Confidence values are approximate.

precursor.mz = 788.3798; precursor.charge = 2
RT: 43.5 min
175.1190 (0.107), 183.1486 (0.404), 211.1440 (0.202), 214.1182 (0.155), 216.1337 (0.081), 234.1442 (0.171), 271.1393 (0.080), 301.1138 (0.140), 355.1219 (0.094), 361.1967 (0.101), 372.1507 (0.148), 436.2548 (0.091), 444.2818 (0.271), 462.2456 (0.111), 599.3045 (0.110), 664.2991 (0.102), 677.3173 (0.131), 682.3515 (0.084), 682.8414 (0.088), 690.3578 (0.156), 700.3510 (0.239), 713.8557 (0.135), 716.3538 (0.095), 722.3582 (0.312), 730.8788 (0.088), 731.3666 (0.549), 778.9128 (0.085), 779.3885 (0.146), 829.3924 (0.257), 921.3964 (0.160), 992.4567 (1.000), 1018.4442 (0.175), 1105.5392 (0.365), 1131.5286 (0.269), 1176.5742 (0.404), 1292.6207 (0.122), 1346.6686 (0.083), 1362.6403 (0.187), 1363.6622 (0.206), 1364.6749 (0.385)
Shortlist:
- VNGEAIYETHTWR, secure, 99%
Modified residues: none | Precursor mass error: -1.7 ppm | Share of listed intensity explained: 42% | Backbone bonds with an ion: 11 of 12 | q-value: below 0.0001
Ions assigned: y1 = 175.12 | y2 = 361.20 | y3 = 462.25 | y4 = 599.30 | y5 = 700.35 | y6 = 829.39 | y7 = 992.46 | y8 = 1105.54 | y9 = 1176.57 | y11 = 1362.64 | b2 = 214.12 | b3 = 271.14 | internal NGE = 301.11 | internal NGEA = 372.15

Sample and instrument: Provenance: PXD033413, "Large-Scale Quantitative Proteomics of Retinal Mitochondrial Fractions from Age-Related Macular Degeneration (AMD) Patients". Species of origin: Homo sapiens. Recorded for this sample: material: retinal pigment epithelium, organelle-enriched fraction; clinical group: no AMD (Minnesota Grading System stage 1). Proteolytic enzyme: trypsin. The peptides were measured on Orbitrap Fusion Lumos.